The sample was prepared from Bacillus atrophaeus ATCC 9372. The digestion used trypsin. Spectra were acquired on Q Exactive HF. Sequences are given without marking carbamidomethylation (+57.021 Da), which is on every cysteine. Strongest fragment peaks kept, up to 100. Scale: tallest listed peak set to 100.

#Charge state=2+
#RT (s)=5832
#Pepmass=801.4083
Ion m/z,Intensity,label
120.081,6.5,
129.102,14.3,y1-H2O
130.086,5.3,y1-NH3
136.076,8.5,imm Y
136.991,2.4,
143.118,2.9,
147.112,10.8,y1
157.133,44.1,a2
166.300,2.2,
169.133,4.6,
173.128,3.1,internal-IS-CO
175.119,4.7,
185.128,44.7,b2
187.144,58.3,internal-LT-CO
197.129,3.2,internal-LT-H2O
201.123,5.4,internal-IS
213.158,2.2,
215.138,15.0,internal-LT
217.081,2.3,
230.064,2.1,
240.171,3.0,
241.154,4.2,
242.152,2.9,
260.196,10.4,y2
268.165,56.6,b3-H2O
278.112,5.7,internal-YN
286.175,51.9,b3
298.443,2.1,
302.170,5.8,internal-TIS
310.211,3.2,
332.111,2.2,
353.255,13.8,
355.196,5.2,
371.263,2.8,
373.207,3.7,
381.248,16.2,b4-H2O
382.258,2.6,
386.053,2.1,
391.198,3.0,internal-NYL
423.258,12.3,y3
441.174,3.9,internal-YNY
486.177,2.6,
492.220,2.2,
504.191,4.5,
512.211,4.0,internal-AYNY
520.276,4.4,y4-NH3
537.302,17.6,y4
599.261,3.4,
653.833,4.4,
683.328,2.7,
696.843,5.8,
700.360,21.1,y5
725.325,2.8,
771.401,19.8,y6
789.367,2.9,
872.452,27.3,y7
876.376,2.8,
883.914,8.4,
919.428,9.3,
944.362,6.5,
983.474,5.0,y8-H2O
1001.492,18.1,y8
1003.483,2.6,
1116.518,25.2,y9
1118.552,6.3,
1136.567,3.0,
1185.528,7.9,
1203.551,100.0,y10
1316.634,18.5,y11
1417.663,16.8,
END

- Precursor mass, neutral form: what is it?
  Taking the proton mass 1.00728 off the m/z and then multiplying by 2 gives 1600.802 Da.

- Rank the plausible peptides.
  * ALTISDETAYNYLK [0.99]